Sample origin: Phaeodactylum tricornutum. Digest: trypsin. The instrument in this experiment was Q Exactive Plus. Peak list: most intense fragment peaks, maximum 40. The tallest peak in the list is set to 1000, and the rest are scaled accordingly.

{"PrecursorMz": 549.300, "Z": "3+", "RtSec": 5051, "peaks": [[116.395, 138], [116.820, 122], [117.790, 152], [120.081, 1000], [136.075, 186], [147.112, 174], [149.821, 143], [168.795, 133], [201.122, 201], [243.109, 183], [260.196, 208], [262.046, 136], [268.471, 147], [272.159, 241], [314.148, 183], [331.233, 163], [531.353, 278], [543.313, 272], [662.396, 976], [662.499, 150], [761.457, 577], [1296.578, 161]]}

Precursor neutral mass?
From (m/z − 1.00728) × 3 we get 1644.878 Da.

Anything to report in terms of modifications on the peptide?
None.

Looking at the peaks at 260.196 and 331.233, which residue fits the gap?
A residue mass of 71.037, that of alanine (A), matches the observed gap of 71.037.

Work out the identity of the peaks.
147.112: y(1), 260.196: y(2), 331.233: y(3), 531.353: y(5), 662.396: y(6), 761.457: y(7), 243.109: b(3), 314.148: b(4), 201.122: internal SL, 272.159: internal ASL

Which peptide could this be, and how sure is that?
- AGNASLEEIVMSLALK: 99%

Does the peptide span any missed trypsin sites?
Zero missed sites.

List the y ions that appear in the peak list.
y1, y2, y3, y5, y6 and y7.